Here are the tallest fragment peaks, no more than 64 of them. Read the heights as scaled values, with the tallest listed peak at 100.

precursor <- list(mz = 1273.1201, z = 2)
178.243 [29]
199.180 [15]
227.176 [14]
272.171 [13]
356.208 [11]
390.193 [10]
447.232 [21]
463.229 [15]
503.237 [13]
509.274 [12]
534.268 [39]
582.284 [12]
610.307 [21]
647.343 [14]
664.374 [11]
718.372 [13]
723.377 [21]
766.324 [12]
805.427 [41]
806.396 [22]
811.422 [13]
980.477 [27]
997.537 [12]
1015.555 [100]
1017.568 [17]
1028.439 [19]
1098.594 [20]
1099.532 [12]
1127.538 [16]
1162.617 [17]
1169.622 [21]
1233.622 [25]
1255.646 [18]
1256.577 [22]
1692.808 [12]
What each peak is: 447.232 y(4), 534.268 y(5), 647.343 y(6), 805.427 y(8), 1015.555 y(10), 1233.622 y(12), 227.176 b(2), 997.537 y(10)-H2O, 1098.594 y(11)-CH4SO, 1169.622 y(12)-CH4SO, 199.180 a(2)
Best hit: LIEFGFTDEM[+15.9949]IAM[+15.9949]PISALSGGWK [fairly confident]
Formula: C116H177N25O35S2
Calculated monoisotopic mass: 2544.2280 Da
Intensity explained: 45%
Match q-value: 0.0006
Observed mass: 2544.226 Da
Order not shown by the fragments: E3-I11, A12-M13, P14-I15, S16-A17, G20-K23

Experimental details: Recorded for this sample: organism: Saccharomyces cerevisiae. For digestion, trypsin was used. The method of fragmentation was HCD.